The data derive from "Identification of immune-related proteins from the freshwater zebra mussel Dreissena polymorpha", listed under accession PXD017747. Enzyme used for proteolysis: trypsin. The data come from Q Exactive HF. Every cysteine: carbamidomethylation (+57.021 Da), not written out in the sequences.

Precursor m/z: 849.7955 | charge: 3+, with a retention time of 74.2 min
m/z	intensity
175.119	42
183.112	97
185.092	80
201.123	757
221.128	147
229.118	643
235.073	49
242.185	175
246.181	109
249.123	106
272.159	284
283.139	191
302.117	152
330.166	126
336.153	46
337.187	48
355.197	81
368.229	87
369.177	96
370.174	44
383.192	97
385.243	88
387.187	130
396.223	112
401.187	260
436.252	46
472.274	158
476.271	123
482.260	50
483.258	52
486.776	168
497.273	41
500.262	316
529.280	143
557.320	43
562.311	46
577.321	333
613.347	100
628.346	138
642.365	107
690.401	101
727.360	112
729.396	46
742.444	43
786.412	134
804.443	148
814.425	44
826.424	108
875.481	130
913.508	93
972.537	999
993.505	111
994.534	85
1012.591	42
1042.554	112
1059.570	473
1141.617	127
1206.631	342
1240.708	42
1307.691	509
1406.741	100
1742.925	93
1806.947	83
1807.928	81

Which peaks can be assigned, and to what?
246.181 (y_2 +VK) | 476.271 (y_4 +TE) | 577.321 (y_5 +T) | 690.401 (y_6 +I) | 804.443 (y_7 +N) | 875.481 (y_8 +A) | 972.537 (y_9 +P) | 486.776 (y_9++) | 1059.570 (y_10 +S) | 1206.631 (y_11 +F) | 1307.691 (y_12 +T) | 1406.741 (y_13 +V) | 1806.947 (y_17) | 229.118 (b_2 +VE) | 330.166 (b_3 +T) | 387.187 (b_4 +G) | 500.262 (b_5 +I) | 613.347 (b_6 +L) | 1042.554 (b_10) | 1141.617 (b_11 +V) | 1240.708 (b_12 +V) | 337.187 (y_6-NH3++) | 1742.925 (y_17-CH4SO) | 369.177 (b_4-H2O) | 482.260 (b_5-H2O) | 562.311 (b_11-H2O++) | 201.123 (a_2) | 472.274 (a_5) | 185.092 (int. SP) | 221.128 (int. TF-CO) | 242.185 (int. LK) | 249.123 (int. TF) | 272.159 (int. TGI) | 283.139 (int. PAN) | 302.117 (int. PGM(ox)) | 336.153 (int. TFS) | 370.174 (int. SPAN) | 385.243 (int. TGIL) | 396.223 (int. PANI) | 401.187 (int. PGM(ox)V) | 497.273 (int. PANIT)

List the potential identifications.
VETGILKPGM(ox)VVTFSPANITTEVK
Reliability: 0.99

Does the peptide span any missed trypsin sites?
Missed cleavages: none.

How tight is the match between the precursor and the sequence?
theoretical_mz=849.7961; error=-0.7 ppm.

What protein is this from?
Elongation factor 1-alpha (DPMN_070061, A0A9D3Z4Q3), residues 267 to 290; number of other genes with the same peptide: 2.

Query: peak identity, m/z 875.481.
The annotation at m/z 875.481 is y_8, which stands for the last 8 residues (ANITTEVK), charge 1+.